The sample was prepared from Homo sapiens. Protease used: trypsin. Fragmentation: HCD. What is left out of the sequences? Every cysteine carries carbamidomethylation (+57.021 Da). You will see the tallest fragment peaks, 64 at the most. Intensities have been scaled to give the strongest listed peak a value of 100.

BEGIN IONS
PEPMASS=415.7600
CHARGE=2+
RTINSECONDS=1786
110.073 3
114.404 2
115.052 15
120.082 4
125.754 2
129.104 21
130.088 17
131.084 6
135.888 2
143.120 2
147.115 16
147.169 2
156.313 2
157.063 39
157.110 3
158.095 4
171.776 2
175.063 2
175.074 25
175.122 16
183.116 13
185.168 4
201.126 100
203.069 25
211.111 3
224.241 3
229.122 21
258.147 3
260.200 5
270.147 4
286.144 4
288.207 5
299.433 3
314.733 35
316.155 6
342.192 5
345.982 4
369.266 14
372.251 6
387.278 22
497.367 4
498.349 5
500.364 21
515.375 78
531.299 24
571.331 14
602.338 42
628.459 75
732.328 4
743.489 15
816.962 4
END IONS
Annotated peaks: {"y1 +K": 147.115, "y2 +I": 260.200, "y4 +VR": 515.375, "y5 +L": 628.459, "y5(2+)": 314.733, "y6 +D": 743.489, "y6(2+)": 372.251, "b2 +SD": 203.069, "b3 +L": 316.155, "b5 +VR": 571.331, "y1-18": 129.104, "y1-17": 130.088, "y4-18": 497.367, "y4-17": 498.349, "a2": 175.074, "internal LVR": 369.266}
Peptide matches:
1) SDLVRIK, probability 99%
Modifications: none
Molecular formula: C36H67N11O11
Precursor error: +4.0 ppm
Explained intensity: 48%
Bonds covered: 5 of 6
Measured neutral mass: 829.505 Da
Residues the ladder does not order: V4-R5